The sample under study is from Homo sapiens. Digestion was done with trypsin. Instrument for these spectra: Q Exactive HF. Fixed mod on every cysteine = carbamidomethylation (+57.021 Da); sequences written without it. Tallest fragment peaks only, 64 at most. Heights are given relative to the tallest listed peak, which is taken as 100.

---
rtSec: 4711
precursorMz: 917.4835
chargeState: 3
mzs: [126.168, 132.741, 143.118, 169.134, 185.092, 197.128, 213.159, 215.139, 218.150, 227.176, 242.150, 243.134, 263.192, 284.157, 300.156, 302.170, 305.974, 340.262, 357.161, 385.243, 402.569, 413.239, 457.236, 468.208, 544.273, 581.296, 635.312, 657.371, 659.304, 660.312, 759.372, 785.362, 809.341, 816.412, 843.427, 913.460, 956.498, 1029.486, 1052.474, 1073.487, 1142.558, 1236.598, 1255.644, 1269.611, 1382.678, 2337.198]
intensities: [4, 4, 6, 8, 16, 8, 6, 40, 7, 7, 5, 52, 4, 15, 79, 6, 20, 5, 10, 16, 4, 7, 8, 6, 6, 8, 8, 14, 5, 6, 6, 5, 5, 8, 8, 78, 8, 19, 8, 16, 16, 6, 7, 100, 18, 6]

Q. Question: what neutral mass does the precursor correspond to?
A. 2749.429 Da; that is (m/z − 1.00728) times 3.

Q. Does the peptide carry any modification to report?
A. No.

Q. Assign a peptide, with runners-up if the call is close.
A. IEGIADLGEMILLLPVCPPEEKDAK
Chance of being right: 99%

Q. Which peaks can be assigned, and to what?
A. y11 = 1269.611 | b3 = 300.156 | y8 = 913.460 | b2 = 243.134 | a2 = 215.139 | b10 = 1029.486 | y12 = 1382.678 | y9 = 1073.487 | a4 = 385.243 | b11 = 1142.558 | int(PVC) = 357.161 | y8^2+ = 457.236 | y11^2+ = 635.312 | y7 = 816.412 | int(PV-28) = 169.134 | b6-18 = 581.296 | int(PV) = 197.128 | int(IL) = 227.176 | y2 = 218.150 | b12 = 1255.644 | b4 = 413.239 | int(ILL) = 340.262 | int(GIA) = 242.150

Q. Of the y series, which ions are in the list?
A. y2, y7, y8, y9, y11 and y12.